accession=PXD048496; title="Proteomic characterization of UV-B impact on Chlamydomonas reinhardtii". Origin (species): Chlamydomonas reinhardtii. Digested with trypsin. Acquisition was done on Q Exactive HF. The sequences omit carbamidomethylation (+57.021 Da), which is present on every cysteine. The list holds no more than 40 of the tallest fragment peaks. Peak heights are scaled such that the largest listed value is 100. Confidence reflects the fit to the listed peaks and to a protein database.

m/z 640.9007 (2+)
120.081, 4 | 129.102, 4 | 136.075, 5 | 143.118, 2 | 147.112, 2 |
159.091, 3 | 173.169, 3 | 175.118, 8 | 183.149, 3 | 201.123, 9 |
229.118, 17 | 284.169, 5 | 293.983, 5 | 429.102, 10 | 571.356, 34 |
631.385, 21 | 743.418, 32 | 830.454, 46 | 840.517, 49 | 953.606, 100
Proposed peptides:
- VEVLGLVPSIVR: strong
Elemental formula: C59H105N15O16
Monoisotopic mass: 1279.7864 Da
Explained intensity: 60%
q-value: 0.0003
Protein: AMP-dependent synthetase/ligase domain-containing protein (CHLRE_17g726700v5, A0A2K3CQN8)
Species: Chlamydomonas reinhardtii
Precursor neutral mass: 1279.787 Da
Residues whose order the peaks leave open: V1-E2, G5-V7, P8-V11
Fragment annotation: 175.118 y1 | 571.356 y5 | 840.517 y8 | 953.606 y9 | 229.118 b2 | 201.123 a2